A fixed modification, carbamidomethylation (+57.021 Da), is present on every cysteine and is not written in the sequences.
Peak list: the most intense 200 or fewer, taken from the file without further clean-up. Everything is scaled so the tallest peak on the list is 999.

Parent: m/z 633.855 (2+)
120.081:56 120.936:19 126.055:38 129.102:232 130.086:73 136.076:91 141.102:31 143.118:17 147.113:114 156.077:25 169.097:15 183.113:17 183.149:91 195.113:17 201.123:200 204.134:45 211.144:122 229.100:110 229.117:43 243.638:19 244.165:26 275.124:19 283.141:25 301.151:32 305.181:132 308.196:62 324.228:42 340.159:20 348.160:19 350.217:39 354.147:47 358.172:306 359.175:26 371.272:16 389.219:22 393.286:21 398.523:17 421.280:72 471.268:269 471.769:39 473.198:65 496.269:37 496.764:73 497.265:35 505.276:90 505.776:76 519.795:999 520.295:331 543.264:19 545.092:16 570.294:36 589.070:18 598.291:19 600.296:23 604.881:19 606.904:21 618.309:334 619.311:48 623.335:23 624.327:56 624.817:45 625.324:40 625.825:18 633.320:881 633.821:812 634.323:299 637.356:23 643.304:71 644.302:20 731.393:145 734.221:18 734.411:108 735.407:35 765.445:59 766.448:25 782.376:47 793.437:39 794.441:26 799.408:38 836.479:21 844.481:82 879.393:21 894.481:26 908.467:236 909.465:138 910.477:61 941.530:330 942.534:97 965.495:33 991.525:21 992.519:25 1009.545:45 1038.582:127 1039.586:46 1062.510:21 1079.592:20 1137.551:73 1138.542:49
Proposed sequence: DLPPLLPTDTGK (90%)
Theoretical neutral mass: 1265.6867 Da
Cleavages seen: 8 of 11
Taxon: Trichoplusia ni
Residues whose order the peaks leave open: D1-L2, P7-D9
Annotation: 147.113 y(1); 204.134 y(2); 305.181 y(3); 618.309 y(6); 731.393 y(7); 844.481 y(8); 941.530 y(9); 471.268 y(9)²⁺; 1038.582 y(10); 519.795 y(10)²⁺; 229.117 b(2); 129.102 y(1)-H2O; 130.086 y(1)-NH3; 600.296 y(6)-H2O; 201.123 a(2); 183.149 int. LP-CO; 195.113 int. PP; 211.144 int. LP; 308.196 int. LPP; 324.228 int. PLL; 421.280 int. LPPL; 637.356 int. PLLPTD; 471.769 y(9)²⁺ iso1; 520.295 y(10)²⁺ iso1; 619.311 y(6) iso1; 942.534 y(9) iso1; 1039.586 y(10) iso1

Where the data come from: The sample was sourced from Trichoplusia ni. Sample conditions: strain: High Five cells; material: purified recombinant human UBR4/KCMF1/CALM1 complex with copurified insect proteins; extract: HisTrap affinity and size-exclusion purification. The protein sample was treated with trypsin for digestion. Which instrument and fragmentation? Orbitrap Exploris 480 and HCD.